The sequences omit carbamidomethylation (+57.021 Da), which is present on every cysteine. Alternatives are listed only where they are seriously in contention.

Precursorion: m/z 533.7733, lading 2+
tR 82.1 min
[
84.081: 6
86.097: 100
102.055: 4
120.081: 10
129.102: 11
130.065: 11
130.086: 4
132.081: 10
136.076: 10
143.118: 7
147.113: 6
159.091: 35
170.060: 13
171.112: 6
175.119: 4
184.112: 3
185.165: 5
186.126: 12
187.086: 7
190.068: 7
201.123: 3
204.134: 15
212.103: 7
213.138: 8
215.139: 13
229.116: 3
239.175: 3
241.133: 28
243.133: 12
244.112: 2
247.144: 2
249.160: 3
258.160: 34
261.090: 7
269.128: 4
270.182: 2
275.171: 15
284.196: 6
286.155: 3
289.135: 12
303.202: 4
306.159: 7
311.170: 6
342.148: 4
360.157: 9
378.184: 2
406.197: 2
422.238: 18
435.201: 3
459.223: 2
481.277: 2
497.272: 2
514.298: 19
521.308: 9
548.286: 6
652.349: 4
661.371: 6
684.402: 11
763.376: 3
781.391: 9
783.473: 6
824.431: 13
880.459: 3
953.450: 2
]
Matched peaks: 147.113 y1 +K | 204.134 y2 +G | 275.171 y3 +A | 422.238 y4 +F | 521.308 y5 +V | 652.349 y6 +M | 781.391 y7 +E | 880.459 y8 +V | 286.155 b2 +WV | 129.102 y1-H2O | 130.086 y1-NH3 | 763.376 y7-H2O | 258.160 a2 | 342.148 internal VEM-H2O | 360.157 internal VEM | 378.184 internal MVF | 84.081 imm(K-NH3) | 102.055 imm(E) | 120.081 imm(F) | 159.091 imm(W)
Peptide candidates:
* WVEMVFAGK [near certain]
Chemical formula: C51H75N11O12S; Monoisotopic mass: 1065.5317 Da; Measured neutral mass: 1065.532 Da; Order taken from the database: none
Probably mixed in: IGIVGLPNVGK/2 at m/z 533.83, with 171.112 b2 | 284.196 b3 | 303.202 y3 | 514.298 y5 | 684.402 y7 | 783.473 y8

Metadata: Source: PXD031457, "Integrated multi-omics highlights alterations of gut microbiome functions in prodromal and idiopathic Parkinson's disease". Experimental condition: organism: human gut metagenome; material: feces. The digesting enzyme was trypsin. Data acquired on Q Exactive HF.